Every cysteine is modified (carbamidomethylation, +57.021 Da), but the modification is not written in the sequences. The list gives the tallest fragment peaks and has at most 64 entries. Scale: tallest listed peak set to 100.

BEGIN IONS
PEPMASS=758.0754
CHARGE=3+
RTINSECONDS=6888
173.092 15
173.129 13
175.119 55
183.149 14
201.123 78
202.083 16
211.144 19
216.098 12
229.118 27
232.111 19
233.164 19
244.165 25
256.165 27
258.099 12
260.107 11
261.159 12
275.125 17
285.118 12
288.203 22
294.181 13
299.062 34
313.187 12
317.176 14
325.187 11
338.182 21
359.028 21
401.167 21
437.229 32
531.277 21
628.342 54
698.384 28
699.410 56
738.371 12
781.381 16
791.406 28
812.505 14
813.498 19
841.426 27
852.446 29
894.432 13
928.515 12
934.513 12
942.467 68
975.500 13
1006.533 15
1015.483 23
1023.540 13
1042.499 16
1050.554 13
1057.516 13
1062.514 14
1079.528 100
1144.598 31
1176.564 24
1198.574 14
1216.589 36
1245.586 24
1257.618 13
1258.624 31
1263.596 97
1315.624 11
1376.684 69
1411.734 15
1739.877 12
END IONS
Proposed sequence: AALFLQESDIHLHVPQGATPK
Posterior probability: 90%
Modified residues: none
Formula: C103H162N28O30
Precursor mass error: +1.4 ppm
Share of listed intensity explained: 7%
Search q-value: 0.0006
Fragment annotation:
244.165	y2
698.384	y7
934.513	y9
256.165	b3
738.371	b13(2+)
1739.877	y16-NH3

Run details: Sample origin: Schistosoma mansoni. The sample: material: male head; time: adult, 45 days after mouse infection; sex: male. Proteolytic enzyme: trypsin.